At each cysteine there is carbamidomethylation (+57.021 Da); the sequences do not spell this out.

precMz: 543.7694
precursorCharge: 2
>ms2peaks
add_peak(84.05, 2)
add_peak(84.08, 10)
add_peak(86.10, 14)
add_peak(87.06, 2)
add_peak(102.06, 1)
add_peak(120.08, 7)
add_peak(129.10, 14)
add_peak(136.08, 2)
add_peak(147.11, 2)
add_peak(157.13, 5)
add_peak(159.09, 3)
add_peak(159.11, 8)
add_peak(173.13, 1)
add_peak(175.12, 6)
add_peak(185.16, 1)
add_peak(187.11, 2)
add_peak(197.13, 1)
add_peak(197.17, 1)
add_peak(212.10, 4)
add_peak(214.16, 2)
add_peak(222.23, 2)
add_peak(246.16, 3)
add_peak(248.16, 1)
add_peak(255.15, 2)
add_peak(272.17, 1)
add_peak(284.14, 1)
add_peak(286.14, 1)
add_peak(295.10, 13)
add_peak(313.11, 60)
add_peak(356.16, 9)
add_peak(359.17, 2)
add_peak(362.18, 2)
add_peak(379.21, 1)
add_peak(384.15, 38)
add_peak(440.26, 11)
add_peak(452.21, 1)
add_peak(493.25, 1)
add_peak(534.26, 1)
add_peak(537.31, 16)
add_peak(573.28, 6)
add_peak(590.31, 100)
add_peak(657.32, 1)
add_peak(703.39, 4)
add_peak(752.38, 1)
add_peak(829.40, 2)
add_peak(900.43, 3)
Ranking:
1. [Gln->pyro-Glu]-QSNAIPNFGR [very high]
Formula: C47H71N15O15
Precursor error: -1.1 ppm
Intensity explained: 73%
Bond coverage: 6 of 9
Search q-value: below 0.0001
Neutral mass: 1085.524 Da
Peak identities: 175.12 -> y1; 379.21 -> y3; 493.25 -> y4; 590.31 -> y5; 703.39 -> y6; 313.11 -> b3; 384.15 -> b4; 362.18 -> y3-NH3; 573.28 -> y5-NH3; 295.10 -> b3-H2O; 84.05 -> a1; 356.16 -> a4; 212.10 -> internal PN; 359.17 -> internal PNF; 86.10 -> immonium L/I; 87.06 -> immonium N; 120.08 -> immonium F

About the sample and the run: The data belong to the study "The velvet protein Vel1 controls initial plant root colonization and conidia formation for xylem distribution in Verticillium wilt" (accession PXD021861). Sample species: Verticillium dahliae JR2. Proteolysis: trypsin. Tandem mass spectra were obtained on Q Exactive HF. Fragment peaks have been charge-reduced to 1+ wherever their charge could be determined.